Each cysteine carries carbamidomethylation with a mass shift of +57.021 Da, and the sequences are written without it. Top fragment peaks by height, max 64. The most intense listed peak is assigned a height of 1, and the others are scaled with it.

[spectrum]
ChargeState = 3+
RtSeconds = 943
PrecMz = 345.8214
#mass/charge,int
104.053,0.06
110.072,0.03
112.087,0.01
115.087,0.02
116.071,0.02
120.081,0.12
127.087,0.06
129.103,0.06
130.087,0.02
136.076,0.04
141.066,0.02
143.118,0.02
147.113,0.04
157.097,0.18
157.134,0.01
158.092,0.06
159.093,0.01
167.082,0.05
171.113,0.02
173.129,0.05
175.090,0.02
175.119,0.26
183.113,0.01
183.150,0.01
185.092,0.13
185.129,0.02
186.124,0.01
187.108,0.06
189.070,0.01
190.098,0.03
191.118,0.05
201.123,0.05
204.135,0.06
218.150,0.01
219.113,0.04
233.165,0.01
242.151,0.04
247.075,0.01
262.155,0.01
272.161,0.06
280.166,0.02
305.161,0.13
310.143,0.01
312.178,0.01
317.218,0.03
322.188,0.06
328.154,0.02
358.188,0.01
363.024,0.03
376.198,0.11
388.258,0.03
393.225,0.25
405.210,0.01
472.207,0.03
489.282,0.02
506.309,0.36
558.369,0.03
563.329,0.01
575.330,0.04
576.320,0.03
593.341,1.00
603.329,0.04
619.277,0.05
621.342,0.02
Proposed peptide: AMDVFCHR
Assignment confidence: 98%
Lower-ranked matches: none
Calculated monoisotopic mass: 1034.4426 Da
Precursor mass error: -0.2 ppm
Bonds covered: 4 of 7
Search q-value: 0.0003
Source protein: Acetate kinase 1 (ackA1, Q9KT07)
Position in protein: 298-305
Precursor neutral mass: 1034.442 Da
Order taken from the database: A1-V4
Fragment ions:
y1 175.119
Imm-F 120.081
y1-NH3 158.092
Imm-M 104.053
y4 619.277
Imm-H 110.072
y3 472.207
a2 175.090
y2 312.178
Imm-R-NH3 112.087
y4²⁺ 310.143

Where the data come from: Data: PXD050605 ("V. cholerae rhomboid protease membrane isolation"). Organism of origin: Vibrio cholerae O1 biovar El Tor str. N16961. Recorded for this sample: strain: N16961; material: membrane fraction; fraction: gel band 10. Digestion: trypsin. What were the spectra measured on? Orbitrap Fusion Lumos.